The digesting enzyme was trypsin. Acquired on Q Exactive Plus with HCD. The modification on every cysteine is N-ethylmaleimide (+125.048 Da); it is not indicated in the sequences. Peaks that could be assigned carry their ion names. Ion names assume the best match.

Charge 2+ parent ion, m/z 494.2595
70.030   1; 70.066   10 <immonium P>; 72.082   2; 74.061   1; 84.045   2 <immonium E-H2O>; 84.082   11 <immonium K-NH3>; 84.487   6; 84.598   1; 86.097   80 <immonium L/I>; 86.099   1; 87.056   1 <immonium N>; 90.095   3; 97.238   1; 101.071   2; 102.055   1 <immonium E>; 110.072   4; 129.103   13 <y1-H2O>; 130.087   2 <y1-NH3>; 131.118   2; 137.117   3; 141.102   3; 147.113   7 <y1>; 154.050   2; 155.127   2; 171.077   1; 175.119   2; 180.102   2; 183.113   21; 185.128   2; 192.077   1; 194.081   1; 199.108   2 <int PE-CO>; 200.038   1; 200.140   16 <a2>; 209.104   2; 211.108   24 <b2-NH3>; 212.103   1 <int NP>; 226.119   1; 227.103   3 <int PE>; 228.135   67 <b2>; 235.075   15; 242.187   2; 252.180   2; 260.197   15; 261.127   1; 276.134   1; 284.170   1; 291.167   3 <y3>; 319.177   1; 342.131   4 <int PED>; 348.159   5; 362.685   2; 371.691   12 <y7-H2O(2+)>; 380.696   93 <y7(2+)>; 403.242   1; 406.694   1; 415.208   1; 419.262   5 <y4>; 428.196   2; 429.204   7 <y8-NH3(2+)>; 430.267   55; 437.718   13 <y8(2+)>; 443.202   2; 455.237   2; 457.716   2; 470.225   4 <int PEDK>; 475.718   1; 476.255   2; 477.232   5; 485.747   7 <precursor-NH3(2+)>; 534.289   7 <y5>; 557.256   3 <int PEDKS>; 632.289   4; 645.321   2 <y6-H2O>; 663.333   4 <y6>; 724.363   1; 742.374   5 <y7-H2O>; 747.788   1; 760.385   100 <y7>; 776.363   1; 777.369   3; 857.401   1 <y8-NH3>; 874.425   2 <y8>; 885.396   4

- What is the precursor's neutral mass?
  Taking the proton mass 1.00728 off the m/z and then multiplying by 2 gives 986.504 Da.

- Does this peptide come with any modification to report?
  No.

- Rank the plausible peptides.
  {"LNPEDKSGK": "99%"}